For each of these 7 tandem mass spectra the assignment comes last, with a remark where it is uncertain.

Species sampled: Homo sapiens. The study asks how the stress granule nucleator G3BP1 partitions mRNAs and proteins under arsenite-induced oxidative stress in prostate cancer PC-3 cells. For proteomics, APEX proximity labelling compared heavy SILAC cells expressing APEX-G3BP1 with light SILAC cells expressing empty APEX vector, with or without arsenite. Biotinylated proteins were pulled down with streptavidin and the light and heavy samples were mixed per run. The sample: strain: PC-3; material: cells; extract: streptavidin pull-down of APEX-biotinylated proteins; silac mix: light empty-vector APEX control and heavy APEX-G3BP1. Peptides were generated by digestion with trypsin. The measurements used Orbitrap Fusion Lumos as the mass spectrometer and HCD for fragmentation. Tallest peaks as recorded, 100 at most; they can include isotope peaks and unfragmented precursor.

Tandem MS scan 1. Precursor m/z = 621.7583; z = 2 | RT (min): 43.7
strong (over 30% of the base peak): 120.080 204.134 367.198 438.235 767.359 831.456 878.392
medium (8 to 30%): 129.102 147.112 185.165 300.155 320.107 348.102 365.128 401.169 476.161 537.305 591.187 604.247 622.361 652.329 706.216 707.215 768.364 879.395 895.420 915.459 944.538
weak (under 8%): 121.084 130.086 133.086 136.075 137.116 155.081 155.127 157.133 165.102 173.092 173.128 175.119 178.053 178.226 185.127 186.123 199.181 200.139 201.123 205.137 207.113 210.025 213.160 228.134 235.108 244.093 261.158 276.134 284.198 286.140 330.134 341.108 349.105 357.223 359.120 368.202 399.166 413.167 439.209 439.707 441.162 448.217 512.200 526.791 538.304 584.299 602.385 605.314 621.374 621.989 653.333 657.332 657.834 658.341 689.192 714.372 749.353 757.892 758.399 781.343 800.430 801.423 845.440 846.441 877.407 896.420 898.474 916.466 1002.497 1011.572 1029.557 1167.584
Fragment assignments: 120.080 is F immonium | 767.359 is y7 | 204.134 is y2 | 367.198 is y3 | 438.235 is y4 | 878.392 is y8-NH3 | 348.102 is b3 | 320.107 is a3 | 706.216 is b6 | 652.329 is y6 | 768.364 is y7 M+1 | 537.305 is y5 | 895.420 is y8 | 129.102 is y1-H2O | 147.112 is y1 | 476.161 is b4 | 879.395 is y8-NH3 M+1 | 401.169 is DDVA internal | 591.187 is b5 | 707.215 is b6 M+1 | 439.209 is y8-H2O 2+ | 186.123 is y2-H2O | 136.075 is Y immonium | 121.084 is F immonium M+1 | 276.134 is FQ internal | 368.202 is y3 M+1 | 653.333 is y6 M+1 | 359.120 is QDD internal | 749.353 is y7-H2O | 689.192 is b6-NH3 | 207.113 is AY-CO internal | 244.093 is QD internal | 439.707 is y8-H2O 2+ M+1 | 896.420 is y8 M+1 | 130.086 is y1-NH3 | 349.105 is b3 M+1 | 877.407 is y8-H2O | 235.108 is AY internal | 538.304 is y5 M+1 | 448.217 is y8 2+ | 286.140 is DVA internal | 205.137 is y2 M+1
Peptide: C[+39.9949]GFQDDVAYGK
Assignment confidence: moderate, 70%
Runners-up: other - very low, 30%
Observed mass: 1241.502 Da

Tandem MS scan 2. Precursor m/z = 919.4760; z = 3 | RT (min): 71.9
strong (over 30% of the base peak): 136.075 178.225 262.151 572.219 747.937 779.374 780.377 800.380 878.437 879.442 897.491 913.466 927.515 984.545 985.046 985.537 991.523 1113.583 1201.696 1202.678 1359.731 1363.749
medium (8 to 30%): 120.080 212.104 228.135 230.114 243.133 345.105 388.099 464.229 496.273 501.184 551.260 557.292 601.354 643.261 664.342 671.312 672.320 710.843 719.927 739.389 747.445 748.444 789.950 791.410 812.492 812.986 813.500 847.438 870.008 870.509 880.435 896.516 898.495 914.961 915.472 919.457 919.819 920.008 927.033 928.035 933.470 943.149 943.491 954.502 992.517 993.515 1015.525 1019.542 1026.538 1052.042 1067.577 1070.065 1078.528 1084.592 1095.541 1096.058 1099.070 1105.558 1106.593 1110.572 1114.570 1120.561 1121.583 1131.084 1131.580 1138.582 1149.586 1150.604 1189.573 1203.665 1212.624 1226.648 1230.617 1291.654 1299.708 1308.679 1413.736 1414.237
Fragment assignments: 897.491 is b7 | 1113.583 is y10 | 913.466 is y8 | 800.380 is y7 | 136.075 is Y immonium | 954.502 is b8 | 1067.577 is b9 | 120.080 is F immonium | 1226.648 is y11 | 557.292 is y5 | 671.312 is b5 | 1026.538 is y9 | 672.320 is b5 M+1 | 1099.070 is y20-NH3 2+ | 898.495 is b7 M+1
Peptide: R[+10.0083]NDFQLIGIQDGYLSLLQDSGEVR[+10.0083]
Assignment confidence: high, 90%
Runners-up: none
Theoretical neutral mass: 2755.4044 Da
Organism: Homo sapiens
Observed mass: 2755.406 Da

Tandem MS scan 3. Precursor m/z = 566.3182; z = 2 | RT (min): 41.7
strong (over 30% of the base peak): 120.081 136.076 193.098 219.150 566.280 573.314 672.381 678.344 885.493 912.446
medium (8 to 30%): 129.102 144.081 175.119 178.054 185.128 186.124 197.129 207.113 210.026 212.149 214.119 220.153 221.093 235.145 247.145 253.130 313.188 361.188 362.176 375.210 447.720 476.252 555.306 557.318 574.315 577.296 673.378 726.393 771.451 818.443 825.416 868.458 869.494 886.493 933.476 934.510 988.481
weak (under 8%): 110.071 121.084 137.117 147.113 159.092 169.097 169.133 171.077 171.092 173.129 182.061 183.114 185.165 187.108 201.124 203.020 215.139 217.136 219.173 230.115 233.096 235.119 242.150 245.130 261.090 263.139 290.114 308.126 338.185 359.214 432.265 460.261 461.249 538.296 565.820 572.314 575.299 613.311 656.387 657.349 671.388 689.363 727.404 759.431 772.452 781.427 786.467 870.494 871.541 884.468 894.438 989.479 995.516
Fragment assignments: none
Peptide: unassigned
Observed mass: 1130.622 Da

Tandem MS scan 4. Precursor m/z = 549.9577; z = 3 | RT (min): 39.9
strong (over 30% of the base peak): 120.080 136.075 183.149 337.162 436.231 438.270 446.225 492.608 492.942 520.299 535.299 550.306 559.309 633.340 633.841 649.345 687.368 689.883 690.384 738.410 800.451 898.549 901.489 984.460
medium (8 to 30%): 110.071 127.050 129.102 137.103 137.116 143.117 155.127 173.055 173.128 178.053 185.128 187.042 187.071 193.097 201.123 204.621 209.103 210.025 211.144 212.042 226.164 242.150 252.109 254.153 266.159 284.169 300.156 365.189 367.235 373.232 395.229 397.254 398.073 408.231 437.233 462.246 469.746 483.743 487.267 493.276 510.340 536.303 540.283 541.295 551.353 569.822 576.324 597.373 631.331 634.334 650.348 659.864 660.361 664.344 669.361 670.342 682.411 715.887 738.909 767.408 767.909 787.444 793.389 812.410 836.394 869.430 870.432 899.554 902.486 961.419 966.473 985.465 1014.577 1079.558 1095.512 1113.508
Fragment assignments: 633.340 is y11 2+ | 136.075 is Y immonium | 492.608 is y13 3+ | 689.883 is y12 2+ | 492.942 is y13 3+ M+1 | 633.841 is y11 2+ M+1 | 738.410 is y13 2+ | 901.489 is y7 | 690.384 is y12 2+ M+1 | 155.127 is y1 | 738.909 is y13 2+ M+1 | 462.246 is PIGGH internal | 137.116 is y1-H2O | 493.276 is y13 3+ M+2 | 1014.577 is y8 | 284.169 is y2 | 173.055 is b2 | 266.159 is y2-H2O | 902.486 is y7 M+1 | 510.340 is y4 | 787.444 is y6 | 110.071 is H immonium | 576.324 is y9 2+ | 252.109 is GGH internal | 397.254 is y3
Peptide: GDPIGGHINNYLLEK[+8.0142]
Assignment confidence: very high, 99%
Runners-up: none
Theoretical neutral mass: 1646.8508 Da
Organism: Homo sapiens
Observed mass: 1646.851 Da

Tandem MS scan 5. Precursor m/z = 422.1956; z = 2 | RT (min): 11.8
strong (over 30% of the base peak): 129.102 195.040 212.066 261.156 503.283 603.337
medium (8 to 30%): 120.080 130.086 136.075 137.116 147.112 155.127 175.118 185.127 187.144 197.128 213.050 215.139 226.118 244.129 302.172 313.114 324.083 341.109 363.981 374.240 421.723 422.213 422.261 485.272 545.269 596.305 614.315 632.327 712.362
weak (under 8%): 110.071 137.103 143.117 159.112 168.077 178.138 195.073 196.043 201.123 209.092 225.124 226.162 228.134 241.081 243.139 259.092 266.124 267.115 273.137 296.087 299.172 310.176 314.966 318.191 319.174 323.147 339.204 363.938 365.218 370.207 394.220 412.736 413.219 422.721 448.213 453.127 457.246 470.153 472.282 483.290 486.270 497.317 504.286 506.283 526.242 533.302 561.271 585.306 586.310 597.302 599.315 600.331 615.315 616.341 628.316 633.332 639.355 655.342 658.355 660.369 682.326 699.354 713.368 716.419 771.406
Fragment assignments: 195.040 is b2-NH3 | 212.066 is b2 | 129.102 is y1-H2O | 261.156 is y2 | 503.283 is y4 | 485.272 is y4-H2O | 147.112 is y1 | 614.315 is y5-H2O | 374.240 is y3 | 341.109 is b3 | 244.129 is y2-NH3 | 632.327 is y5 | 324.083 is b3-NH3 | 130.086 is y1-NH3 | 313.114 is a3 | 504.286 is y4 M+1 | 615.315 is y5-H2O M+1 | 241.081 is EE-H2O internal | 196.043 is b2-NH3 M+1 | 470.153 is b4 | 259.092 is EE internal | 453.127 is b4-NH3 | 243.139 is y4-H2O 2+ | 228.134 is LN internal | 633.332 is y5 M+1
Peptide: ND[-18.0106]EELNK
Assignment confidence: high, 85%
Runners-up: other - very low, 15%
Theoretical neutral mass: 842.3770 Da
Observed mass: 842.377 Da

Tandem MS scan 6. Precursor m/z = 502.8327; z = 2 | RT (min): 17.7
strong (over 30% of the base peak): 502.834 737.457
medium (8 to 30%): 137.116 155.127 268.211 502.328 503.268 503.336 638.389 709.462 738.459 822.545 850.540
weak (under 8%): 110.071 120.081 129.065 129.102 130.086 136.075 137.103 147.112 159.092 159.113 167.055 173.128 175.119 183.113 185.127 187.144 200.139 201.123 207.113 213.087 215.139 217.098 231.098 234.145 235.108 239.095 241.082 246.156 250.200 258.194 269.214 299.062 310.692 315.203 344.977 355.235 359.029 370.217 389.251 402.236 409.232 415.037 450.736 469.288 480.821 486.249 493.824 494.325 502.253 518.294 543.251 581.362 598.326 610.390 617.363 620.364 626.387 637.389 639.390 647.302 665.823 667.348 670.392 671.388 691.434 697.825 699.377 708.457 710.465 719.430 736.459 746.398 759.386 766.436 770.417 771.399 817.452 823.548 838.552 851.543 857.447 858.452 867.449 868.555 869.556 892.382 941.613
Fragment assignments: 502.834 is precursor 2+ | 737.457 is b7 | 503.336 is precursor 2+ M+1 | 850.540 is b8 | 709.462 is a7 | 638.389 is b6 | 155.127 is y1 | 822.545 is a8 | 268.211 is y2 | 137.116 is y1-H2O | 738.459 is b7 M+1 | 851.543 is b8 M+1 | 710.465 is a7 M+1 | 823.548 is a8 M+1 | 493.824 is precursor-H2O 2+ | 639.390 is b6 M+1 | 310.692 is b6-H2O 2+ | 250.200 is y2-H2O | 838.552 is y8 | 494.325 is precursor-H2O 2+ M+1 | 581.362 is b5 | 610.390 is a6 | 269.214 is y2 M+1
Peptide: R[+10.0083]LVTTGVLK[+8.0142]
Assignment confidence: very high, 99%
Runners-up: none
Theoretical neutral mass: 1003.6509 Da
Organism: Homo sapiens
Observed mass: 1003.651 Da

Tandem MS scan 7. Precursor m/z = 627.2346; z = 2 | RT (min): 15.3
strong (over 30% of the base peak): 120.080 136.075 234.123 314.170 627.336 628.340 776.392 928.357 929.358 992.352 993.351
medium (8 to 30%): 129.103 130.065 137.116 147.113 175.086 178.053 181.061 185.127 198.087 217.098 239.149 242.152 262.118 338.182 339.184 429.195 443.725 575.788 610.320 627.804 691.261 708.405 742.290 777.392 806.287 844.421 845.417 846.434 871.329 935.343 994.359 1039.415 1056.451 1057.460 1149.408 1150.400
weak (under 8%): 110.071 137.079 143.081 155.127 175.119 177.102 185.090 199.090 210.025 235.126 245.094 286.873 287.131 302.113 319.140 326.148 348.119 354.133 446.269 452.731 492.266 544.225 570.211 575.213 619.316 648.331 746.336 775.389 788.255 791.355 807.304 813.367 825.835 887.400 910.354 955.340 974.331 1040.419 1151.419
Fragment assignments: 234.123 is a2 | 992.352 is y8 | 928.357 is y8-CH4SO | 314.170 is y2 | 120.080 is F immonium | 993.351 is y8 M+1 | 929.358 is y8-CH4SO M+1 | 262.118 is b2 | 185.127 is y1 | 806.287 is y6 | 742.290 is y6-CH4SO | 691.261 is y5 | 994.359 is y8 M+2 | 429.195 is y3 | 871.329 is y7-CH4SO | 319.140 is b3 | 235.126 is a2 M+1 | 544.225 is y4 | 570.211 is y9 2+ | 245.094 is b2-NH3 | 302.113 is b3-NH3
Peptide: NFGEDM[+15.9949]DDER[+10.0083]
Assignment confidence: very high, 99%
Runners-up: none
Theoretical neutral mass: 1252.4542 Da
Observed mass: 1252.455 Da